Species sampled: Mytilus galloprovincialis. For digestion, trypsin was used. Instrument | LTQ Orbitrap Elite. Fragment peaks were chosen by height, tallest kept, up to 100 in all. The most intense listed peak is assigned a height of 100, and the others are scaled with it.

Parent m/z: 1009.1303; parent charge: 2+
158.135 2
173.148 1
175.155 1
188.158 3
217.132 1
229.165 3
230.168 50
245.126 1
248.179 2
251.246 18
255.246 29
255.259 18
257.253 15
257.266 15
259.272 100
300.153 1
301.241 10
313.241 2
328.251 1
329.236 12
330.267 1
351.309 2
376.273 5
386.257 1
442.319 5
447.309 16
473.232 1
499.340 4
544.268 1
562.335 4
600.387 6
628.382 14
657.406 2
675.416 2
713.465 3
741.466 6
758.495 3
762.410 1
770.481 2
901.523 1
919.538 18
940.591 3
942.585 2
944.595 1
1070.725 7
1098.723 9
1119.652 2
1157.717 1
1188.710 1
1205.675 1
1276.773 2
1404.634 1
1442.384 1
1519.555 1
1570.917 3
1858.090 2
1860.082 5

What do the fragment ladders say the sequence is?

The precursor at m/z 1009.1303 with charge 2+ has a neutral mass of 2016.246 Da.

y ladder, starting at 19.018 for water plus a proton, read from the C-terminus:
y1 376.273: +357.255 = K(+229.16)
y2 447.309: +71.036 = A
y3 562.335: +115.026 = D
y4 675.416: +113.081 = L/I
y6 919.538: +244.122 = a gap consistent with F + P, or L/I + M
Going from the last y ion to the whole peptide (MH+): 1097.72 = a stretch of undetermined residues

b-ion ladder, read starting at the N-terminus, from a single proton (1.007):
b1 329.236: +328.229 = V with the terminal +229.16
b2 442.319: +113.083 = L/I
b3 499.340: +57.021 = G
b4 628.382: +129.042 = E
b5 741.466: +113.084 = L/I
b6 1098.723: +357.257 = K(+229.16)

These steps get as far as [+229.1629]-VLGELK[+229.1629](244.122 Da)LDAK[+229.1629], leaving the gaps open. L is written for L/I.

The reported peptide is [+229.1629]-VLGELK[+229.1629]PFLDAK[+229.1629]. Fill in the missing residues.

PF accounts for the 244.122 gap (calc. 244.121).
The peptide's calculated mass is 2016.259 Da.

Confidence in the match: 99%
Peak annotations:
| m/z | ion |
|---|---|
| 230.168 | cleaved tag |
| 300.153 | internal LGE |
| 301.241 | a1 |
| 329.236 | b1 |
| 376.273 | y1 |
| 442.319 | b2 |
| 447.309 | y2 |
| 473.232 | internal PFLD |
| 499.340 | b3 |
| 544.268 | internal PFLDA |
| 562.335 | y3 |
| 600.387 | a4 |
| 628.382 | b4 |
| 657.406 | y4-H2O |
| 675.416 | y4 |
| 713.465 | a5 |
| 741.466 | b5 |
| 901.523 | y6-H2O |
| 919.538 | y6 |
| 1070.725 | a6 |
| 1098.723 | b6 |